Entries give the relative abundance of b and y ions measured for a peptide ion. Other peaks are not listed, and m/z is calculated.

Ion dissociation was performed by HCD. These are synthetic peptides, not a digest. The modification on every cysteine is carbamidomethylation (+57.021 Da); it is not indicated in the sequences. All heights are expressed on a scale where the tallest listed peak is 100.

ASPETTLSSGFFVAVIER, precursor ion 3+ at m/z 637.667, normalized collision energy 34
159.076,13 = b2
175.119,45 = y1
304.162,10 = y2
417.246,26 = y3
417.248,26 = y7(2+)
516.314,43 = y4
587.351,100 = y5
686.420,54 = y6
833.488,42 = y7
1211.642,9 = y11

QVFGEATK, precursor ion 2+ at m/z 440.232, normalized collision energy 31
147.113,32 = y1
228.134,11 = b2
248.160,25 = y2
253.134,1 = y5(2+)
319.198,28 = y3
326.669,35 = y6(2+)
375.203,3 = b3
376.203,1 = y7(2+)
432.224,5 = b4
448.240,13 = y4
505.262,79 = y5
561.267,1 = b5
632.304,1 = b6
652.330,100 = y6
733.352,2 = b7
751.398,6 = y7

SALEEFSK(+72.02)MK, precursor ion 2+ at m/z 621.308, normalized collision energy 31
147.113,25 = y1
159.076,78 = b2
272.160,63 = b3
278.153,24 = y2
401.203,23 = b4
421.210,2 = y6(2+)
478.269,21 = y3
485.731,4 = y7(2+)
542.273,1 = y8(2+)
565.301,54 = y4
677.314,5 = b6
712.370,60 = y5
841.412,92 = y6
964.462,1 = b8
970.455,100 = y7
1083.539,27 = y8
1154.576,7 = y9

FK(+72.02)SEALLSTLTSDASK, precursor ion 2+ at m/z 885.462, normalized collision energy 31
147.113,29 = y1
234.145,9 = y2
305.182,77 = y3
348.192,100 = b2
420.209,13 = y4
435.224,25 = b3
455.230,4 = y9(2+)
507.241,38 = y5
525.279,1 = b9(2+)
568.314,5 = y11(2+)
608.289,92 = y6
635.304,12 = b5
668.354,11 = y13(2+)
721.373,18 = y7
748.388,8 = b6
822.420,14 = y8
909.452,66 = y9
1022.536,42 = y10
1135.620,38 = y11
1206.658,17 = y12
1335.700,13 = y13
1422.732,46 = y14
1622.848,2 = y15